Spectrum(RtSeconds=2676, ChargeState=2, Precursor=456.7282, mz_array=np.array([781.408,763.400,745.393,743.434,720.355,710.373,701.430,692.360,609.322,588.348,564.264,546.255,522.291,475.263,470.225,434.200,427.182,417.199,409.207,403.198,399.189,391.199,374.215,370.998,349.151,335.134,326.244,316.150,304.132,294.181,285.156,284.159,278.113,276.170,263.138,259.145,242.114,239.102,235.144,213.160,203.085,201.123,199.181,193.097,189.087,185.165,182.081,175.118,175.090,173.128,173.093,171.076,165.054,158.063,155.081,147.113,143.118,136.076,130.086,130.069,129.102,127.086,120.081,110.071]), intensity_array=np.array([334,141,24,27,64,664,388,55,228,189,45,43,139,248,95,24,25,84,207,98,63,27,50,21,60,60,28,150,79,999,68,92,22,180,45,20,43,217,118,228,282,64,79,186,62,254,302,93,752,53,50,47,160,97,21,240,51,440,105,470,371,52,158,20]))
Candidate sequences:
1. MATSLDFK (confidence 99%)
Calculated monoisotopic mass: 911.4423 Da
Precursor mass error: -0.4 ppm
Share of listed intensity explained: 54%
Fragment matches:
294.181	y2
175.090	a2
710.373	y6
129.102	y1-H2O
781.408	y7
203.085	b2
147.113	y1
609.322	y5
409.207	y3
276.170	y2-H2O
120.081	immonium F
316.150	int. SLD
763.400	y7-H2O
522.291	y4
130.086	y1-NH3
417.199	int. TSLD
304.132	b3
201.123	int. SL
189.087	int. TS
692.360	y6-H2O
173.128	int. SL-CO
173.093	int. AT
171.076	int. TS-H2O
391.199	y3-H2O
155.081	int. AT-H2O

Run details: The sample originates from Homo sapiens. Digestion: trypsin. Acquired with HCD fragmentation.